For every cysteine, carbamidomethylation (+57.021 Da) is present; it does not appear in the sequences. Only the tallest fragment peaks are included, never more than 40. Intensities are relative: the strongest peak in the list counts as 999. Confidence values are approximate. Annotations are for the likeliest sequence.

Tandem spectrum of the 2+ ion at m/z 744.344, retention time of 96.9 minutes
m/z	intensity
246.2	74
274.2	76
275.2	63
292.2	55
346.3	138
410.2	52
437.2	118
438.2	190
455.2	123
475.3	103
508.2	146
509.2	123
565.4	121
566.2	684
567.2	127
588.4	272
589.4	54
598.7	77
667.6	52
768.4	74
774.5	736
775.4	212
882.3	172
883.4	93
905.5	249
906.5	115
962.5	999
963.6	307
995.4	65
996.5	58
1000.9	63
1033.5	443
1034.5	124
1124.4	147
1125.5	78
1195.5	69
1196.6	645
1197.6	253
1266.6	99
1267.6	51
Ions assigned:
ion	m/z
b2-H2O+	274.2
b2+	292.2
y4+	346.3
b3-H2O+	437.2
b3-NH3+	438.2
b3+	455.2
y5+	475.3
b4-H2O+	508.2
b5-H2O+	565.4
b5-NH3+	566.2
b5-NH3+ 13C	567.2
y6+	588.4
y6+ 13C	589.4
y12++	598.7
b7-NH3+	768.4
y8+	774.5
y8+ 13C	775.4
b8-H2O+	882.3
y9+	905.5
y9+ 13C	906.5
y10+	962.5
y10+ 13C	963.6
b9-H2O+	995.4
y11+	1033.5
y11+ 13C	1034.5
b10-H2O+	1124.4
b11-H2O+	1195.5
y12+	1196.6
y12+ 13C	1197.6
b12-H2O+	1266.6
Putative IDs:
1. QYYAGMADLEAAGK, probability 99%
Theoretical neutral mass: 1486.6762 Da
Explained intensity: 91%
Source protein: Lipopolysaccharide biosynthesis protein (rffA, Q6MLY2)
Position in protein: 263-276
Order taken from the database: Q1-Y2, A7-D8, A11-K14

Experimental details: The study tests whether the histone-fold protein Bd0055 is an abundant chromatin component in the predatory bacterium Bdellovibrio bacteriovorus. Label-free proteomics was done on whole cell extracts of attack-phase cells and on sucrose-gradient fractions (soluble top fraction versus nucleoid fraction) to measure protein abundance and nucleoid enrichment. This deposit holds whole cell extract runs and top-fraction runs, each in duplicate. The sample: organism: Bdellovibrio bacteriovorus; material: cells; extract: sucrose gradient top fraction (soluble cytosolic proteins); method: LTQ Orbitrap Velos, CID, 120 min stepped gradient. The protease used was trypsin. Peptide fragmentation: CID. Fragment m/z values are accurate only to about 0.5.